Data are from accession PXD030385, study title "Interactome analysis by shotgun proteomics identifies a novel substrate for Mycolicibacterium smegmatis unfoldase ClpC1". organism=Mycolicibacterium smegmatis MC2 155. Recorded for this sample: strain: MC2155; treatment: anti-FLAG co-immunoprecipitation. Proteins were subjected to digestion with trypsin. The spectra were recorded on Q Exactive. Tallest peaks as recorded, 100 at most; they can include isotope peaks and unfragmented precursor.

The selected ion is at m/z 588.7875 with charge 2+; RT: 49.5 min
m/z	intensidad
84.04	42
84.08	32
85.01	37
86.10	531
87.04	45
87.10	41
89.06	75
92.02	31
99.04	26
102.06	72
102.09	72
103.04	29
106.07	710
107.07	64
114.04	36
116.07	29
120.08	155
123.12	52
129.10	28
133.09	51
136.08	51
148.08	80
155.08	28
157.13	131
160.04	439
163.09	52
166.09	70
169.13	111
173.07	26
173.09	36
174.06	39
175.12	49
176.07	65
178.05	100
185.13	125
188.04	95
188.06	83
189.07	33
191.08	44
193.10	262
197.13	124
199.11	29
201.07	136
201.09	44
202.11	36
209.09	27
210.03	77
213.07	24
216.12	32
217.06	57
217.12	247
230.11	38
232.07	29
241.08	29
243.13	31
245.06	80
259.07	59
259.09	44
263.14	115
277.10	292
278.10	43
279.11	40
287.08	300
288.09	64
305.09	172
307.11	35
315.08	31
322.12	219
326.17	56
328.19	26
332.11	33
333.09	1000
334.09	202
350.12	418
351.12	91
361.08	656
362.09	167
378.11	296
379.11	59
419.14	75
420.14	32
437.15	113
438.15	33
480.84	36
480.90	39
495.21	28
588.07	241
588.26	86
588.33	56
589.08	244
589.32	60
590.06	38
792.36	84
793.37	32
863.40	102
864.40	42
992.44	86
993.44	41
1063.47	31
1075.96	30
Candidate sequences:
1) IAEAGFYSYR	probable
Modified residues: none
Molecular formula: C55H77N13O16
Precursor mass error: -0.6 ppm
Intensity explained: 15%
Bond coverage: 5 of 9
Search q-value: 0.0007
From protein: Cell division protein SepF (sepF, A0R008)
Residues: 205-214
Neutral mass: 1175.560 Da
Order not shown by the fragments: G5-Y9
Explained peaks: immonium L/I 86.10, immonium F 120.08, a2 157.13, b2 185.13, y7 863.40, y8 992.44, y6 792.36, immonium E 102.06, immonium Y 136.08, y1 175.12, immonium E-H2O 84.04, y7 13C 864.40, y8 13C 993.44, immonium L/I 13C 87.10, y6 13C 793.37, y9 1063.47